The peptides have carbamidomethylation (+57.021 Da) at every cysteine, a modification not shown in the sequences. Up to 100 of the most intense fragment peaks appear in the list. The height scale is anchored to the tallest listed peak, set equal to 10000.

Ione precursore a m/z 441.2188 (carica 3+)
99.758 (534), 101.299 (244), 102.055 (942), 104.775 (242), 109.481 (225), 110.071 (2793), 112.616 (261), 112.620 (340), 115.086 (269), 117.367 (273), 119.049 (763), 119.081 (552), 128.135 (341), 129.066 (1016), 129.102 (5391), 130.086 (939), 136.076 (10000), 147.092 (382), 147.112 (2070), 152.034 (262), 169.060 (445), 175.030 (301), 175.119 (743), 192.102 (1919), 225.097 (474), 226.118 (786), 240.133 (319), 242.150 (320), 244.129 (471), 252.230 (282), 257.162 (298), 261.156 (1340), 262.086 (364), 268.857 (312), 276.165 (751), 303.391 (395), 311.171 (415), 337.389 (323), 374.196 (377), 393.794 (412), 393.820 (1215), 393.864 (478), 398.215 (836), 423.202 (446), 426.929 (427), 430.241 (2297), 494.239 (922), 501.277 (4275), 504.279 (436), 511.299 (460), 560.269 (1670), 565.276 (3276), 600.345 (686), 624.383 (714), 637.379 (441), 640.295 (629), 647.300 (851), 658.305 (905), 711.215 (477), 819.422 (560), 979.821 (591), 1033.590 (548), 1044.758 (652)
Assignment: EKAEAEVAAM[Oxidation]TR, probability 0.90
Modified residues: oxidation on M10; Formula: C53H92N16O21S; Calculated monoisotopic mass: 1320.6344 Da; Bonds covered: 6 of 11; Neutral mass: 1320.635 Da; Order not shown by the fragments: E1-E6
Fragment annotation:
m/z 102.055: a1
m/z 175.119: y1
m/z 240.133: b2-H2O
m/z 276.165: y2
m/z 311.171: b3-H2O
m/z 423.202: y3
m/z 430.241: y4-CH4SO
m/z 494.239: y4
m/z 501.277: y5-CH4SO
m/z 565.276: y5
m/z 600.345: y6-CH4SO
m/z 640.295: b6-H2O
m/z 658.305: b6

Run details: Sample organism: Schistosoma mansoni. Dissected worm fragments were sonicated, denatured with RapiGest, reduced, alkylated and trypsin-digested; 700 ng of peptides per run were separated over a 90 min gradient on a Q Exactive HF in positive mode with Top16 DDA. Recorded for this sample: material: esophageal fragment of adult worm; time: adult, 45 days after mouse infection. Proteins were proteolysed with trypsin. MS instrument: Q Exactive HF.